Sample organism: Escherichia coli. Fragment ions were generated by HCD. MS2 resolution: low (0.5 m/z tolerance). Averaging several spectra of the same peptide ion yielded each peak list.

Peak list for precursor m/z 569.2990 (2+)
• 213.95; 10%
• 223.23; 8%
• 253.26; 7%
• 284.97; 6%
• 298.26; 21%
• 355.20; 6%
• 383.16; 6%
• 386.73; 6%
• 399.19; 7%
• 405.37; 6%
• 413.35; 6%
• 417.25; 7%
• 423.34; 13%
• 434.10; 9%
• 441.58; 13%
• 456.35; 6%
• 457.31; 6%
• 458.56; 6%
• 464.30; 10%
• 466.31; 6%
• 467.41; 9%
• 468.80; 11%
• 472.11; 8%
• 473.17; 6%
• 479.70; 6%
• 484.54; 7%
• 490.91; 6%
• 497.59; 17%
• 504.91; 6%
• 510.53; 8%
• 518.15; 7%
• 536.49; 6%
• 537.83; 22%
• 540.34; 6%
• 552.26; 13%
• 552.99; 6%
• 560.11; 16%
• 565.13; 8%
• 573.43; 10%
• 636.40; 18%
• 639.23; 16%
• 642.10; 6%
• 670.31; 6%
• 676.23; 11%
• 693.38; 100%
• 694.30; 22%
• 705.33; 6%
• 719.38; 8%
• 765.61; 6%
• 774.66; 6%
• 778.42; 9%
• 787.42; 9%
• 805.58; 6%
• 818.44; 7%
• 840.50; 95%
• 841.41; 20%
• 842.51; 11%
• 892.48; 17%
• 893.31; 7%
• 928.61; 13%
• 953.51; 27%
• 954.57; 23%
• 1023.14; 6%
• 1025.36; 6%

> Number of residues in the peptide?
Peptide length = 11 residues.

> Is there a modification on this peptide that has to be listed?
No, none.

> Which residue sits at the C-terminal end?
Arginine, written R.

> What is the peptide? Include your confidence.
ALLFGAMMGAR
Reliability: confident

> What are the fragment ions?
y7 = 693.38, y8 = 840.50, y9 = 953.51, y7+i = 694.30, b3 = 298.26, y8+i = 841.41, y6 = 636.40, b9 = 892.48, b6 = 573.43, b9+i = 893.31

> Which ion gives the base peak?
That's y7 at m/z 693.38, in other words the last 7 residues (GAMMGAR), charge 1+.

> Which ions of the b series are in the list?
b3, b6 and b9.

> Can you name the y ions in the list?
y6, y7, y8 and y9.